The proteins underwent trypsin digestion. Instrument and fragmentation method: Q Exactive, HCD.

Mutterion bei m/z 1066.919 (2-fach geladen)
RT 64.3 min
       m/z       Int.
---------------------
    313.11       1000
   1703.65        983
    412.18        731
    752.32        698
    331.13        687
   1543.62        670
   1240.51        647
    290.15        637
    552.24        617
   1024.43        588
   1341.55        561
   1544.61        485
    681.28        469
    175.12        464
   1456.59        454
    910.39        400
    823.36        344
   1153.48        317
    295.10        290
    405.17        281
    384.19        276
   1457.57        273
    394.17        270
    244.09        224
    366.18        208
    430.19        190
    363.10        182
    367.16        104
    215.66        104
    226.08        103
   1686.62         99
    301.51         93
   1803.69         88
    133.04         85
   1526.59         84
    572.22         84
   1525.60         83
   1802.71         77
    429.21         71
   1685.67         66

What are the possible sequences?
#1 ENSVC(+57.02)SDTSENSAAEFDDR	very strong

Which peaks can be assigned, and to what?
y1 at 175.12, y2 at 290.15, y3 at 405.17, y4 at 552.24, y5 at 681.28, y6 at 752.32, y7 at 823.36, y8 at 910.39, y9 at 1024.43, y10 at 1153.48, y11 at 1240.51, y12 at 1341.55, y13 at 1456.59, y14 at 1543.62, y15 at 1703.65, y16 at 1802.71, b2 at 244.09, b3 at 331.13, b4 at 430.19, y14-H2O at 1525.60, y14-NH3 at 1526.59, y15-NH3 at 1686.62, b2-H2O at 226.08, b3-H2O at 313.11, b4-H2O at 412.18, b5-H2O at 572.22, internal-C(+57.02)SD at 363.10, imm. C(cam) at 133.04